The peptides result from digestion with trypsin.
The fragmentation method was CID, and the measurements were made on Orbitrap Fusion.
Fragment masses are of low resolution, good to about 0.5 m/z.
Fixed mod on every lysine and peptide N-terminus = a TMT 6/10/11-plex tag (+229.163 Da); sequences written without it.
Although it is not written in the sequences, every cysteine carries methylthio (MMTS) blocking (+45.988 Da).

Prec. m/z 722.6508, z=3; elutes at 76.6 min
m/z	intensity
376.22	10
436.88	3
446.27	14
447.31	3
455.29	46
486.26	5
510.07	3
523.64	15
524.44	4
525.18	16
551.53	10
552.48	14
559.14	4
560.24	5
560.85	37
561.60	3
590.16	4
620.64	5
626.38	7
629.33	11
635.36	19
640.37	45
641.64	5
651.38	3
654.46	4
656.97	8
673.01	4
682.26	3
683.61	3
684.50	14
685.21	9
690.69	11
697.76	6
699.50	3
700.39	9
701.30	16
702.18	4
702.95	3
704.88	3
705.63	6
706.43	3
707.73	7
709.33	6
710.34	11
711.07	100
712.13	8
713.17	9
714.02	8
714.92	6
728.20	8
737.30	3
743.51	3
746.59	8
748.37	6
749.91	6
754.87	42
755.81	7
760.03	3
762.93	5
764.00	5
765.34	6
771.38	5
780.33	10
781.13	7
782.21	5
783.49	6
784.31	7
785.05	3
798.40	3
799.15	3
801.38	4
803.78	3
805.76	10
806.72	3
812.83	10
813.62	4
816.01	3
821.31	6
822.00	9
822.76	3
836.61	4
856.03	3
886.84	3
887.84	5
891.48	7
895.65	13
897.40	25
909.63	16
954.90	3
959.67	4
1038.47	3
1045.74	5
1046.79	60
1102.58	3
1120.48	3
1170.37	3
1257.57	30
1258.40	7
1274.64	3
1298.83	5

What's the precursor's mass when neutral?
2164.931 Da, calculated as (m/z − 1.00728) × 3.

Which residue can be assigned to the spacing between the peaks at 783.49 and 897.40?
The two peaks differ by 113.91; this matches asparagine (N), residue mass 114.04.

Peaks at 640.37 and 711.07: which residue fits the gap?
The peaks are 70.70 apart, matching alanine (A) with residue mass 71.04.

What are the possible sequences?
LQCYNCPNPTADCK [almost certain]

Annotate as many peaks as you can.
376.22  y(1)
525.18  y(2)
640.37  y(3)
711.07  y(4)
909.63  y(6)
455.29  y(6)(2+)
1120.48  y(8)
560.85  y(8)(2+)
635.36  y(9)(2+)
783.49  b(4)
897.40  b(5)
1257.57  b(8)
629.33  b(8)(2+)
728.20  b(10)(2+)
754.87  b(11)-H2O(2+)
712.13  y(4) 13C
1258.40  b(8) 13C